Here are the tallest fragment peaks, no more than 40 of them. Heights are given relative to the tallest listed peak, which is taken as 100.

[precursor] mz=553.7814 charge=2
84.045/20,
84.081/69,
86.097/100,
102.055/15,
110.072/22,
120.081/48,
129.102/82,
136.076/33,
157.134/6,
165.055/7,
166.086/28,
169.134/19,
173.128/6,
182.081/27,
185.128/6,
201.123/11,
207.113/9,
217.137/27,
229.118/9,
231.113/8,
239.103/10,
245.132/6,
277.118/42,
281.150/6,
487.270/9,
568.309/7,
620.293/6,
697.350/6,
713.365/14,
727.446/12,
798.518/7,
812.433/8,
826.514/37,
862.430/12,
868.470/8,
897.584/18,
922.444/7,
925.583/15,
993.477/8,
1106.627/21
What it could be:
1) IMKNPEVEF (prob. 99%)
PTMs: none
Molecular formula: C50H79N11O15S
Theoretical neutral mass: 1105.5478 Da
Precursor mass error: +0.4 ppm
Share of listed intensity explained: 51%
Cleavages seen: 6 of 8
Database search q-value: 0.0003
Protein: DNA-directed RNA polymerases I and III subunit RPAC2 (POLR1D, P0DPB6)
Species: Homo sapiens
Precursor neutral mass: 1105.548 Da
Fragment assignments:
84.045/20 <imm. E-H2O>,
84.081/69 <imm. K-NH3>,
86.097/100 <imm. L/I>,
102.055/15 <imm. E>,
110.072/22 <?>,
120.081/48 <imm. F>,
129.102/82 <?>,
136.076/33 <?>,
157.134/6 <?>,
165.055/7 <?>,
166.086/28 <y1>,
169.134/19 <?>,
173.128/6 <?>,
182.081/27 <?>,
185.128/6 <?>,
201.123/11 <?>,
207.113/9 <?>,
217.137/27 <a2>,
229.118/9 <?>,
231.113/8 <?>,
239.103/10 <?>,
245.132/6 <b2>,
277.118/42 <y2-H2O>,
281.150/6 <?>,
487.270/9 <b4>,
568.309/7 <?>,
620.293/6 <y5>,
697.350/6 <?>,
713.365/14 <b6>,
727.446/12 <?>,
798.518/7 <?>,
812.433/8 <b7>,
826.514/37 <?>,
862.430/12 <y7>,
868.470/8 <?>,
897.584/18 <?>,
922.444/7 <?>,
925.583/15 <?>,
993.477/8 <y8>,
1106.627/21 <?>

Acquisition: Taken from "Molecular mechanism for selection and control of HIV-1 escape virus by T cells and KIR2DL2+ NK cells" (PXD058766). Organisms in this study: Homo sapiens and Human immunodeficiency virus 1. The sample: strain: CD4.221-C*12:02; material: B lymphoblastoid cells; treatment: HIV-1 NL4-3 PolV472A infection; genotype: virus Pol V472A mutant; time: 3 days post infection; extract: HLA class I peptides (W6/32 immunoprecipitation); fraction: even fraction pool. Measurement was carried out with no protease digestion. Analysis was carried out on Q Exactive HF.